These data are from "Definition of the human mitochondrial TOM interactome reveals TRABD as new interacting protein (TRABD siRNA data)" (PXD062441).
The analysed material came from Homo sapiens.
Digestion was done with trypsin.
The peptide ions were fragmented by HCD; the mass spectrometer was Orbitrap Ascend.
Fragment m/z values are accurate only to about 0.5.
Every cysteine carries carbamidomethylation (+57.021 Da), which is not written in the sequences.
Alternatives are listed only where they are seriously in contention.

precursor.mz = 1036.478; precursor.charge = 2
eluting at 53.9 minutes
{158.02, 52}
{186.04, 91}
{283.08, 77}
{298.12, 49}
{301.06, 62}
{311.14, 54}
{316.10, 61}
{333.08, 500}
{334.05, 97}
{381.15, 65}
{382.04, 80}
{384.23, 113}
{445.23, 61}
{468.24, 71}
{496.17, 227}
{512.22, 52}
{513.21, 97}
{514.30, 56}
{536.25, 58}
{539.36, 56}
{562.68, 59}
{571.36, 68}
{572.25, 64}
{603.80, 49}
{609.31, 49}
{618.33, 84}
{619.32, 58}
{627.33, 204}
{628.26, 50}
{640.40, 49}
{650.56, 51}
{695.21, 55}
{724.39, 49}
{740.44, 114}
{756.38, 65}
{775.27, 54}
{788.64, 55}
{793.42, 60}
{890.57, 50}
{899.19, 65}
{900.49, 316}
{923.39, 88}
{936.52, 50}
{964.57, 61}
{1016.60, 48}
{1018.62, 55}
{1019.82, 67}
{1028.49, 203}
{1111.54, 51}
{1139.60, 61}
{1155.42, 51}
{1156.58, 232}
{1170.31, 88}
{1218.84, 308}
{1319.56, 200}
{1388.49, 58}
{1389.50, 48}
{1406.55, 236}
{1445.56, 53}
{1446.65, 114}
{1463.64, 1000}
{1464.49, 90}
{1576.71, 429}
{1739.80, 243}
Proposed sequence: NAFYIGSYQQCINEAQR(+10.01), 0.99
Modifications: a heavy SILAC label on R17
Chemical formula: C83[13C]6H132N22[15N]4O29S
Calculated monoisotopic mass: 2070.9457 Da
Intensity explained: 64%
Backbone bonds with an ion: 13 of 16
Protein match: Coatomer subunit epsilon (COPE, O14579)
Residues: 24-40
Organism: Homo sapiens
Peaks accounted for:
- 158.02: a2
- 186.04: b2
- 316.10: b3-NH3
- 333.08: b3
- 384.23: y3
- 468.24: a4
- 496.17: b4
- 513.21: y4
- 627.33: y5
- 628.26: y5 isotope
- 740.44: y6
- 900.49: y7
- 1028.49: y8
- 1139.60: y9-NH3
- 1155.42: b10-NH3
- 1156.58: y9
- 1319.56: y10
- 1406.55: y11
- 1446.65: y12-NH3
- 1463.64: y12
- 1464.49: y12 isotope
- 1576.71: y13
- 1739.80: y14